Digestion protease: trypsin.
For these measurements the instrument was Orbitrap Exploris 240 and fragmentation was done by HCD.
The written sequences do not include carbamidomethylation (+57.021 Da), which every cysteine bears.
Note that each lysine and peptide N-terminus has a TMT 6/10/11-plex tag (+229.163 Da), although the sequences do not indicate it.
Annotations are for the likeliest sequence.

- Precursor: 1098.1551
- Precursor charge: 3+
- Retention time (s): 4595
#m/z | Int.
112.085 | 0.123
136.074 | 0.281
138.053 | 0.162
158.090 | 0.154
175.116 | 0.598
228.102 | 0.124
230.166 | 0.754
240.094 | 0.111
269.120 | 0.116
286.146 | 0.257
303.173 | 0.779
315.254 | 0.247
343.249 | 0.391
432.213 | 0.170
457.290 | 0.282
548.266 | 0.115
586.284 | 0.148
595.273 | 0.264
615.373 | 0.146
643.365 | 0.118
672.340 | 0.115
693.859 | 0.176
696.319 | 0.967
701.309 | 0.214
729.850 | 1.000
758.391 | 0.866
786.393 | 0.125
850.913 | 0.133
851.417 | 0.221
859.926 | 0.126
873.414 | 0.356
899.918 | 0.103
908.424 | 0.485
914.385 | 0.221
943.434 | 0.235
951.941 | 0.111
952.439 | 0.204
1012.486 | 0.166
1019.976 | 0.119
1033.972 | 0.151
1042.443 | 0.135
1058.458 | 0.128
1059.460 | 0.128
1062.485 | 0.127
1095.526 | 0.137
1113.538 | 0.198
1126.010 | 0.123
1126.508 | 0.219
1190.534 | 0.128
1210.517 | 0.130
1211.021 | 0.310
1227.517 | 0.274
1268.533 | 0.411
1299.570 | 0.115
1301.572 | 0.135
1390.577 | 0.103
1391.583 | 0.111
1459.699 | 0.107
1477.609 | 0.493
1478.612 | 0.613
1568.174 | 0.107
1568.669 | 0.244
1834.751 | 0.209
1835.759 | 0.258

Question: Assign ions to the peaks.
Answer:
ion	m/z
immonium R-NH3	112.085
immonium Y	136.074
y1-NH3	158.090
y1	175.116
cleaved tag	230.166
y2-NH3	286.146
y2	303.173
a1	315.254
b1	343.249
y3	432.213
b2	457.290
y4	595.273
a3	615.373
b3	643.365
b9++	672.340
y5	696.319
b10++	729.850
b4	758.391
b11++	786.393
b12++	850.913
b12++ 13C	851.417
b5	873.414
b13-NH3++	899.918
b13++	908.424
y6	914.385
b14-NH3++	943.434
b14++	951.941
b14++ 13C	952.439
b6-NH3	1012.486
y7	1042.443
b7-NH3	1113.538
b17++	1126.010
b17++ 13C	1126.508
y19++	1210.517
y19++ 13C	1211.021
y9	1227.517
y10	1390.577
y10 13C	1391.583
y11	1477.609
y11 13C	1478.612
y14	1834.751
y14 13C	1835.759

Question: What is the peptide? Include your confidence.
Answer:
1) LNWDDRTVNDLEDSYGQQW(+31.99)TYEQR	90%